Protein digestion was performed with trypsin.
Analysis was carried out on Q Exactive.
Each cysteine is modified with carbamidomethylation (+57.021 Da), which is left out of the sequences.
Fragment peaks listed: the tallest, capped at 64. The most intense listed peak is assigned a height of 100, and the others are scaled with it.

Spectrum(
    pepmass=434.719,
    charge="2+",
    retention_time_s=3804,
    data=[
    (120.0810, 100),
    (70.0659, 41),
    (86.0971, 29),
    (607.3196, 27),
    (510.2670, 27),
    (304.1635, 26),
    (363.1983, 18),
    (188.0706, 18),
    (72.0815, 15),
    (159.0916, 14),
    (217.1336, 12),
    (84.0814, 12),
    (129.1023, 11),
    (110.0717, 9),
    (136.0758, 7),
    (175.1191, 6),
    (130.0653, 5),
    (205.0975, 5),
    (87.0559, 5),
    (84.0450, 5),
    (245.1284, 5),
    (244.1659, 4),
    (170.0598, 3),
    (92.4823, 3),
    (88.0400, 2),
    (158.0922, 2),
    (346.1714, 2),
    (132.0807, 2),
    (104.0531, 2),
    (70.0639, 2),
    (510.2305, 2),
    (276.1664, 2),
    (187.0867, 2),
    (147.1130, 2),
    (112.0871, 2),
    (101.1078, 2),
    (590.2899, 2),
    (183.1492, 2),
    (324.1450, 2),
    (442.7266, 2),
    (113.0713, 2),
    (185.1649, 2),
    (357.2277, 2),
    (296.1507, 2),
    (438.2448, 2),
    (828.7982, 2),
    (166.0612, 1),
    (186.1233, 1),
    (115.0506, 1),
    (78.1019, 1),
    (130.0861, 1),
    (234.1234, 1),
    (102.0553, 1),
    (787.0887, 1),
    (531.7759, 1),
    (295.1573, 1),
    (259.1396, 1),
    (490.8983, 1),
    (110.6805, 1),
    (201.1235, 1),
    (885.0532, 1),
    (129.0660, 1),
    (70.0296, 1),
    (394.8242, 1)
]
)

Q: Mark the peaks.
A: 175.1191 is y1, 276.1664 is y2, 363.1983 is y3, 510.2670 is y4, 607.3196 is y5, 304.1635 is y5 2+, 115.0506 is b2, 158.0922 is y1-NH3, 259.1396 is y2-NH3, 346.1714 is y3-NH3, 590.2899 is y5-NH3, 295.1573 is y5-H2O 2+, 87.0559 is a2, 234.1234 is a3, 205.0975 is internal GF, 217.1336 is internal FP-CO, 245.1284 is internal FP, 70.0659 is P immonium, 112.0871 is R-NH3 immonium, 120.0810 is F immonium

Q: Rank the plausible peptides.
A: GGFPFSTR
Chance of being right: 99%
Runners-up: none close